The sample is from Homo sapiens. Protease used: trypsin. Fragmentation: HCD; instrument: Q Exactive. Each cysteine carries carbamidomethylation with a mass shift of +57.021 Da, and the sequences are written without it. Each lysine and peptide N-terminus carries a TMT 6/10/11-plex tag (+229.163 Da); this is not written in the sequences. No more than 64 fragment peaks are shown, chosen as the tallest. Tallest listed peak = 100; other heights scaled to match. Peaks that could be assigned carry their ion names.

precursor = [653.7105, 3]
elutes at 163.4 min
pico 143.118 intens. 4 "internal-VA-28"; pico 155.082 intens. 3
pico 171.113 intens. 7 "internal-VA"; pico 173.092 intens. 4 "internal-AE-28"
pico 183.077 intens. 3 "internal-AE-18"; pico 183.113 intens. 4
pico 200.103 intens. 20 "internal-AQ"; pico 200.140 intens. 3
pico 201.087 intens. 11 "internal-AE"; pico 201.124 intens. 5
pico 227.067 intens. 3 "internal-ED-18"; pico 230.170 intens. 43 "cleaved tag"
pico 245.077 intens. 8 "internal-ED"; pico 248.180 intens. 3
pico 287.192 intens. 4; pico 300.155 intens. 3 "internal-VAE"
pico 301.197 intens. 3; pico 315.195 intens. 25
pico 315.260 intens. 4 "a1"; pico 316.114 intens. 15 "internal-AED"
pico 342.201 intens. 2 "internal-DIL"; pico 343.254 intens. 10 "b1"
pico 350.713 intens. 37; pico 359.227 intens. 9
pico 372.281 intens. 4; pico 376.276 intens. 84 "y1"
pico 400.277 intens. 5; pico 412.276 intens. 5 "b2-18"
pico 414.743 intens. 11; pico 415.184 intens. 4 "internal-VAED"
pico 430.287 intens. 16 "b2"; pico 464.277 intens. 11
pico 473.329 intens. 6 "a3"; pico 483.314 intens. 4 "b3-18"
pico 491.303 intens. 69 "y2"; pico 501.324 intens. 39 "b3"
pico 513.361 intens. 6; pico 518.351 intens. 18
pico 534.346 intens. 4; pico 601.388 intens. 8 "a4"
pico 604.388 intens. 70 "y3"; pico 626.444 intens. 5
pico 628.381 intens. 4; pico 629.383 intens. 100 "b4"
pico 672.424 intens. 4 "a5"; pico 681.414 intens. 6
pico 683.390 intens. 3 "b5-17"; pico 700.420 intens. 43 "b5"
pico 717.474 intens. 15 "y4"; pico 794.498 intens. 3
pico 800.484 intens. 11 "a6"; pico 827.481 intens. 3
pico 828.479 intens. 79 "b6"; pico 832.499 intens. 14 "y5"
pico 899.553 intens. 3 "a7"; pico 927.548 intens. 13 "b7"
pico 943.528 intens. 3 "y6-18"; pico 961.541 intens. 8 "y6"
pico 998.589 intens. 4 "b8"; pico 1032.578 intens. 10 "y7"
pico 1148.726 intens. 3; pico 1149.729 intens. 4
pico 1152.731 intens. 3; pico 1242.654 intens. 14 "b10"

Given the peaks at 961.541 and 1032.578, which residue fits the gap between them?
It works out to 71.037, which fits alanine (A) (residue mass 71.037).

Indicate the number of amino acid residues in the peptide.
A total of 14 residues.

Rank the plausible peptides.
LSAQAQVAEDILDK [99%]
Probable co-eluting peptide: GILLFGTK, 2+, precursor 653.93. Ions: b2 400.277, b3 513.361, y3 534.346, b4 626.444, y4 681.414, y5 794.498